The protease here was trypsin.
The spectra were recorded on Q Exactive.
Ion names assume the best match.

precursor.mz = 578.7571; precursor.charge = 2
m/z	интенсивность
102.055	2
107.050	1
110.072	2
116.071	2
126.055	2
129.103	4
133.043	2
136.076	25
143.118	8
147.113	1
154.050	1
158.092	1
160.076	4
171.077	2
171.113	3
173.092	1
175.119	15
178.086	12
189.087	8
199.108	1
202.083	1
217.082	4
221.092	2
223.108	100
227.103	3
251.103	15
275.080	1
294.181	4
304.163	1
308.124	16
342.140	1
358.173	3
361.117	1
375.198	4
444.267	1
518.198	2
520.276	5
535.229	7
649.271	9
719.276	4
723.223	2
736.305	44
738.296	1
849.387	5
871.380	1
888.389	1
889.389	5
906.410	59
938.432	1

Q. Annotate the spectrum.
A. 175.119 (y1 +R), 304.163 (y2 +E), 375.198 (y3 +A), 535.229 (y4 +C(cam)), 649.271 (y5 +N), 736.305 (y6 +S), 849.387 (y7 +L), 906.410 (y8 +G), 251.103 (b2 +SY), 308.124 (b3 +G), 158.092 (y1-NH3), 358.173 (y3-NH3), 518.198 (y4-NH3), 719.276 (y6-NH3), 888.389 (y8-H2O), 889.389 (y8-NH3), 223.108 (a2), 143.118 (internal GL-CO), 171.113 (internal GL), 202.083 (internal SN), 221.092 (internal YG), 275.080 (internal NC(cam)), 361.117 (internal C(cam)AE), 102.055 (immonium E), 133.043 (immonium C(cam)), 136.076 (immonium Y)

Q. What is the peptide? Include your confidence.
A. SYGLSNC(cam)AER (confidence 0.99)

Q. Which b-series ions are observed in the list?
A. b2 and b3.

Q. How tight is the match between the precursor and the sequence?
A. The error is +1.5 ppm, given a calculated m/z of 578.7562.

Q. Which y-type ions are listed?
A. y1, y2, y3, y4, y5, y6, y7 and y8.

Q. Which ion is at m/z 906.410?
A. What appears at m/z 906.410 is y8, namely the last 8 residues (GLSNCAER), charge 1+.